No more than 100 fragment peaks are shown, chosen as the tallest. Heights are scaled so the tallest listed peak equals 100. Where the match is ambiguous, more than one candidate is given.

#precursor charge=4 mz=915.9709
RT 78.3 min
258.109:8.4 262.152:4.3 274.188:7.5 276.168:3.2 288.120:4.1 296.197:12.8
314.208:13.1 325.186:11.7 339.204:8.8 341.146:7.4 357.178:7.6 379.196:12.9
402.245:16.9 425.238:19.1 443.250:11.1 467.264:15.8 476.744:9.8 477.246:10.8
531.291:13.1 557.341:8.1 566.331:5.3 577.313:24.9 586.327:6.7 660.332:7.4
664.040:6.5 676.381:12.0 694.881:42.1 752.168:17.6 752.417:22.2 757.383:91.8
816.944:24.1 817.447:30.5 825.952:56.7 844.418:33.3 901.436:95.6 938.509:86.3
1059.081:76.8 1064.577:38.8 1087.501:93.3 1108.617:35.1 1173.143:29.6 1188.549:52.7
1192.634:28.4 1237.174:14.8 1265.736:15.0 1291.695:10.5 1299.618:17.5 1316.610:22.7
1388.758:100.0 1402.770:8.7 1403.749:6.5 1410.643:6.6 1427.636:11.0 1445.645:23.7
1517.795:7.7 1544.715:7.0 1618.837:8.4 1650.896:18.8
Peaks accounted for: {"y2 +VR": 274.188, "y4 +GA": 402.245, "y5 +E": 531.291, "y6 +E": 660.332, "y7 +P": 757.383, "y7^2": 379.196, "y8 +S": 844.418, "y9 +G": 901.436, "y11 +GE": 1087.501, "y12 +T": 1188.549, "y13 +Q": 1316.610, "y14 +E": 1445.645, "y15 +V": 1544.715, "b5": 557.341, "b13": 1402.770, "b14^2 +T": 752.417, "b15 +F": 1650.896, "b15^2": 825.952, "b17^2 +PQ": 938.509, "b19^2 +LQ": 1059.081, "b20^2 +V": 1108.617, "b21^2 +E": 1173.143, "b22^2 +Q": 1237.174, "y14-18": 1427.636, "b10-17": 1064.577, "b15-18^2": 816.944, "b15-17^2": 817.447, "internal EQ": 258.109, "internal TGE": 288.120, "internal LSL-18": 296.197, "internal LSL": 314.208, "internal PQL": 339.204, "internal LQD": 357.178, "internal PQLQ": 467.264, "internal PQLQV": 566.331}
Plausible peptides:
1. RLSLSPALQDALHTFPQLQVEQTGEGSPEEGAVR (0.99)
Error: +0.0 ppm | Explained intensity: 72% | Bond coverage: 17 of 33 | Neutral mass: 3659.854 Da

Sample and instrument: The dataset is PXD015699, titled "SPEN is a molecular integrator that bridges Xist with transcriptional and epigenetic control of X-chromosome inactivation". The sample was taken from Mus musculus. The sample: material: nuclear extract; extract: GFP-trap immunoprecipitate. The protease here was trypsin. Acquisition details: instrument Q Exactive HF-X, fragmentation HCD.